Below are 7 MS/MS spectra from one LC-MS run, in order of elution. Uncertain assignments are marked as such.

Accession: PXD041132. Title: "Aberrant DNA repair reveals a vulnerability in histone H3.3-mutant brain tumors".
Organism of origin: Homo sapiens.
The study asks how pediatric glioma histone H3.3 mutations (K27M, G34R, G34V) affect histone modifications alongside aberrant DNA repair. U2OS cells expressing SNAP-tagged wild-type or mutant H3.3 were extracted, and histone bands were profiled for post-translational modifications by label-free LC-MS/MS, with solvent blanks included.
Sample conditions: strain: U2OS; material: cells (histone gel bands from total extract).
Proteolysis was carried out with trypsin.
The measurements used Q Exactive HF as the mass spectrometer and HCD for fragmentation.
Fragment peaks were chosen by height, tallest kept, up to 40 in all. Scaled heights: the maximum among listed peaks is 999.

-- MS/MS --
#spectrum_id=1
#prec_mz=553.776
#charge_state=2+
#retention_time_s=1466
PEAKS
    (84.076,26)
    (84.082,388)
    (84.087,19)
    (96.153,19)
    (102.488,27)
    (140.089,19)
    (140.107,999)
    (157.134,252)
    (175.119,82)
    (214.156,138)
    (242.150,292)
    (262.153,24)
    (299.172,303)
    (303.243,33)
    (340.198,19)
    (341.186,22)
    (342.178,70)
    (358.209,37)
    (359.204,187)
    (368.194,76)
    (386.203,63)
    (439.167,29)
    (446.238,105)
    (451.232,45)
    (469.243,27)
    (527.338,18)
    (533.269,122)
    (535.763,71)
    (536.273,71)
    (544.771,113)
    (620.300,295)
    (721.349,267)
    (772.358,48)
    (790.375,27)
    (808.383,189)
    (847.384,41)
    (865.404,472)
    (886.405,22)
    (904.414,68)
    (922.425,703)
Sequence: K[+56.0262]GGSTSSSPSR
Confidence: 85%
Competing matches: none
Ion assignments: [(157.134, "a1"), (175.119, "y1"), (214.156, "a2"), (242.150, "b2"), (262.153, "y2"), (299.172, "b3"), (342.178, "y3-NH3"), (358.209, "a4"), (359.204, "y3"), (368.194, "b4-H2O"), (386.203, "b4"), (446.238, "y4"), (469.243, "b5-H2O"), (533.269, "y5"), (544.771, "precursor-H2O²⁺"), (620.300, "y6"), (721.349, "y7"), (790.375, "y8-H2O"), (808.383, "y8"), (847.384, "y9-H2O"), (865.404, "y9"), (904.414, "y10-H2O"), (922.425, "y10")]

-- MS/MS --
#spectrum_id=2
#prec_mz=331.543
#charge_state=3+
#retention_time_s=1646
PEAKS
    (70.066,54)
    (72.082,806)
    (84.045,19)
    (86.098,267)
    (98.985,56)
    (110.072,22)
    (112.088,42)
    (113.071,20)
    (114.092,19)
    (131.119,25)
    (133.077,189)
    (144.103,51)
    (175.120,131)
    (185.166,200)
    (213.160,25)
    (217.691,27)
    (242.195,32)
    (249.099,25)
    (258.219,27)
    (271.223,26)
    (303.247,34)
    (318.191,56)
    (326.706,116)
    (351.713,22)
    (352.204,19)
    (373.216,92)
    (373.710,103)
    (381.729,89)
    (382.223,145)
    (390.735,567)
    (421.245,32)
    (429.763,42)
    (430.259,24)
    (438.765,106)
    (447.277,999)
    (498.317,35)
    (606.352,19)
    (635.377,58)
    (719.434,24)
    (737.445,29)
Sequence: VLQHK[+56.0262]RR
Confidence: 90%
Competing matches: none
Ion assignments: [(72.082, "imm(V)"), (84.045, "imm(Q-NH3)"), (86.098, "imm(L/I)"), (110.072, "imm(H)"), (112.088, "imm(R-NH3)"), (175.120, "y1"), (185.166, "a2"), (213.160, "b2"), (318.191, "y4-NH3²⁺"), (326.706, "y4²⁺"), (382.223, "y5-NH3²⁺"), (390.735, "y5²⁺"), (438.765, "y6-NH3²⁺"), (447.277, "y6²⁺"), (498.317, "y3-NH3"), (606.352, "internal-QHK[+56.0262]R"), (635.377, "y4-NH3")]

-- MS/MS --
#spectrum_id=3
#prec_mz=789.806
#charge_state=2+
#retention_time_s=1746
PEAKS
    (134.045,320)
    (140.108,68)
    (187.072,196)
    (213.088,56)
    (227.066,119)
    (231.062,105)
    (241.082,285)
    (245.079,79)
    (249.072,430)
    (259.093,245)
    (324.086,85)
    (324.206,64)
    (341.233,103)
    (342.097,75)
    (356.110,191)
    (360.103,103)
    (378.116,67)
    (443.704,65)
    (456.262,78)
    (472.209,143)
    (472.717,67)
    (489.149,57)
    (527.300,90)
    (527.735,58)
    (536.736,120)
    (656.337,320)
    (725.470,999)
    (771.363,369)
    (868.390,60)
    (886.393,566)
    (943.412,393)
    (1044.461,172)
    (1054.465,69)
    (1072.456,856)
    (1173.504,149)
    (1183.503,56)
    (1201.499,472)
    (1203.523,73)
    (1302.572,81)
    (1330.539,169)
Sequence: K[+56.0262]RDAEDDGEEEDD
Confidence: 45%
Competing matches: [+56.0262]-KRDAEDDGEEEDD 40%
Ion assignments (top candidate): [(134.045, "y1"), (187.072, "internal-DA"), (227.066, "internal-ED-H2O"), (231.062, "y2-H2O"), (241.082, "internal-EE-H2O"), (245.079, "internal-ED"), (249.072, "y2"), (259.093, "internal-EE"), (324.206, "b2-NH3"), (341.233, "b2"), (360.103, "y3-H2O"), (378.116, "y3"), (443.704, "b7²⁺"), (456.262, "b3"), (472.209, "b8²⁺"), (489.149, "y4-H2O"), (527.300, "b4"), (527.735, "b9-H2O²⁺"), (536.736, "b9²⁺"), (656.337, "b5"), (771.363, "b6"), (868.390, "b7-H2O"), (886.393, "b7"), (943.412, "b8"), (1044.461, "a9"), (1072.456, "b9"), (1173.504, "a10"), (1183.503, "b10-H2O"), (1201.499, "b10"), (1330.539, "b11")]

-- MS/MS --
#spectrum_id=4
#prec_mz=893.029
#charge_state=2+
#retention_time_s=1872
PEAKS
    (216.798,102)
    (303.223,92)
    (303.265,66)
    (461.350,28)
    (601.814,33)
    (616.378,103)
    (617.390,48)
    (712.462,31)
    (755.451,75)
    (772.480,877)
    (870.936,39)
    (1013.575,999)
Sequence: none found

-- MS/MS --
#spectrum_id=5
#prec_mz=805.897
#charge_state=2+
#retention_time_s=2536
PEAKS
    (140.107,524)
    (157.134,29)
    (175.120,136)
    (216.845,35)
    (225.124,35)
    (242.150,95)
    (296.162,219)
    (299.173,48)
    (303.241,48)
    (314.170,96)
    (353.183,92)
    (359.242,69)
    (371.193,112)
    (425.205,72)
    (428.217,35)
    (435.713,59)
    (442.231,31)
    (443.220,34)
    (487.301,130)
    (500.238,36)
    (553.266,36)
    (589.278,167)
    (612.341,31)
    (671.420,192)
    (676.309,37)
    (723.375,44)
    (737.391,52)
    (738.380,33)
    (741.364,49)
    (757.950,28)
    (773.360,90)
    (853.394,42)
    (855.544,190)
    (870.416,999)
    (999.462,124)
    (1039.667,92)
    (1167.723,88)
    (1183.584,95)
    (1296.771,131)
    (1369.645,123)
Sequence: GK[+56.0262]GEK[+56.0262]EPPSPGMER
Confidence: 90%
Competing matches: none
Ion assignments: [(175.120, "y1"), (225.124, "b2-NH3"), (242.150, "b2"), (296.162, "internal-EK[+56.0262]-H2O"), (299.173, "b3"), (314.170, "internal-EK[+56.0262]"), (353.183, "internal-K[+56.0262]GE-H2O"), (371.193, "internal-K[+56.0262]GE"), (428.217, "b4"), (435.713, "y8²⁺"), (500.238, "y9²⁺"), (589.278, "y5"), (612.341, "b5"), (676.309, "y6"), (723.375, "b6-H2O"), (773.360, "y7"), (853.394, "y8-NH3"), (870.416, "y8"), (999.462, "y9"), (1183.584, "y10"), (1369.645, "y12")]

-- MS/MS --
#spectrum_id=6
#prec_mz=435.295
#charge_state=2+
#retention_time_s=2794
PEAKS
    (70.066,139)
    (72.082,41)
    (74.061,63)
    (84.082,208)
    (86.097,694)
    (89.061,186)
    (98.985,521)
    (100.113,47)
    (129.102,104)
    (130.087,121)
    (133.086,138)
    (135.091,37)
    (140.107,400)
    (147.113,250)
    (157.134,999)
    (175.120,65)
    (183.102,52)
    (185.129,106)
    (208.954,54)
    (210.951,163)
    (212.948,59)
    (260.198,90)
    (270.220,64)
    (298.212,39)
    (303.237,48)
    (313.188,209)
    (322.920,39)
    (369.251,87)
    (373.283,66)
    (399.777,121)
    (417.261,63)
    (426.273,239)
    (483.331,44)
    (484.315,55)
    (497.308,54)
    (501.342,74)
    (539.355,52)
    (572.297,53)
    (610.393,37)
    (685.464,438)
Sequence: K[+56.0262]GAK[+56.0262]IIK
Confidence: 45%
Competing matches: [+56.0262]-KGAK[+56.0262]IIK 40%
Ion assignments (top candidate): [(84.082, "imm(K-NH3)"), (86.097, "imm(L/I)"), (129.102, "y1-H2O"), (130.087, "y1-NH3"), (147.113, "y1"), (157.134, "a1"), (260.198, "y2"), (270.220, "internal-K[+56.0262]I-CO"), (298.212, "internal-K[+56.0262]I"), (313.188, "b3"), (369.251, "internal-AK[+56.0262]I"), (373.283, "y3"), (426.273, "internal-GAK[+56.0262]I"), (497.308, "b4"), (610.393, "b5"), (685.464, "y6")]

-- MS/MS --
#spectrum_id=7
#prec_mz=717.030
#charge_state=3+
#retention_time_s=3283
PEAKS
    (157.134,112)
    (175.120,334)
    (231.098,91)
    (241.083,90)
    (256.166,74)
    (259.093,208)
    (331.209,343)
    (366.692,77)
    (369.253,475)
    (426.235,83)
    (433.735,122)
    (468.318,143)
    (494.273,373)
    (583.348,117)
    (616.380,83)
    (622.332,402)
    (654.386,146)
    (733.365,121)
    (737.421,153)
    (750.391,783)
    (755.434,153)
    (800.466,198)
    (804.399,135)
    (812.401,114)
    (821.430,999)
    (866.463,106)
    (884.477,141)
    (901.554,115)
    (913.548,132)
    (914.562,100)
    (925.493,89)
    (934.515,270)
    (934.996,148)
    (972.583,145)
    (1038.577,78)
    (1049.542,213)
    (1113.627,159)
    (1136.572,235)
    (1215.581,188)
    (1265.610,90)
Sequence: LAK[+56.0262]VDATEESDLAQQYGVR
Confidence: 80%
Competing matches: none
Ion assignments: [(157.134, "a2"), (175.120, "y1"), (231.098, "internal-TE"), (241.083, "internal-EE-H2O"), (256.166, "internal-AK[+56.0262]"), (259.093, "internal-EE"), (331.209, "y3"), (369.253, "b3"), (433.735, "b8-H2O²⁺"), (468.318, "b4"), (494.273, "y4"), (583.348, "b5"), (622.332, "y5"), (654.386, "b6"), (733.365, "y6-NH3"), (737.421, "b7-H2O"), (750.391, "y6"), (755.434, "b7"), (804.399, "y7-NH3"), (821.430, "y7"), (866.463, "b8-H2O"), (884.477, "b8"), (934.515, "y8"), (1049.542, "y9"), (1136.572, "y10"), (1215.581, "b11"), (1265.610, "y11")]